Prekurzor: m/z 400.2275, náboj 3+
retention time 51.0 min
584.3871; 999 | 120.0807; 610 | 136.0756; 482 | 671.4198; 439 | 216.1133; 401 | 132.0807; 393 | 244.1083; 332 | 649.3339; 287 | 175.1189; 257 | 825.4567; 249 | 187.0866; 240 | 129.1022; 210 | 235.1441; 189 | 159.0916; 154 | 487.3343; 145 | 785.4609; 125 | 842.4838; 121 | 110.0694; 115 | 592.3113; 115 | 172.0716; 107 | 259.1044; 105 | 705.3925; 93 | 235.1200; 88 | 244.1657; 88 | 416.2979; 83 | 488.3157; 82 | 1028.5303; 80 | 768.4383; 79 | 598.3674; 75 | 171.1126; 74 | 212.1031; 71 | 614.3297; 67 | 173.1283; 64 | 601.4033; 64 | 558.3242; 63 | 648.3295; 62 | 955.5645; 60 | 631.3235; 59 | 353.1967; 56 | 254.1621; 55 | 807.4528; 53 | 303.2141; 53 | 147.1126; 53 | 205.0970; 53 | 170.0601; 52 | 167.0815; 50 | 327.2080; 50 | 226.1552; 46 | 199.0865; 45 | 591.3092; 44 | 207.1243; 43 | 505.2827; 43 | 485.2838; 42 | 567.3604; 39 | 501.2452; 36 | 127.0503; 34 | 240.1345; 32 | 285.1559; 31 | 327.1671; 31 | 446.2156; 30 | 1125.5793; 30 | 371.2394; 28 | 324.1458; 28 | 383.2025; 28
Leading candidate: GWLGNSPALKR
ID confidence: secure
Elemental formula: C54H87N17O14; Theoretical neutral mass: 1197.6618 Da; Precursor mass error: -1.0 ppm; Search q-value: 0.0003; Order not fixed by the main ion series: G1-W2
Explained peaks:
| m/z | ion |
|---|---|
| 159.0916 | imm W |
| 171.1126 | internal LG |
| 172.0716 | internal GN |
| 175.1189 | y1 |
| 216.1133 | a2 |
| 244.1083 | b2 |
| 259.1044 | internal GNS |
| 285.1559 | internal LGN |
| 303.2141 | y2 |
| 327.2080 | y6-18^2 |
| 416.2979 | y3 |
| 487.3343 | y4 |
| 567.3604 | y5-17 |
| 584.3871 | y5 |
| 671.4198 | y6 |
| 768.4383 | y7-17 |
| 785.4609 | y7 |
| 825.4567 | y8-17 |
| 842.4838 | y8 |
| 955.5645 | y9 |

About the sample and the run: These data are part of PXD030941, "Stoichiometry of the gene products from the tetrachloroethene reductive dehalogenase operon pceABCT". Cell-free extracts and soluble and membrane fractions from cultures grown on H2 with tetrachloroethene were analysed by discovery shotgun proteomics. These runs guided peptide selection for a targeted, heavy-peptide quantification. The proteins underwent trypsin digestion. MS instrument: Orbitrap Exploris 480.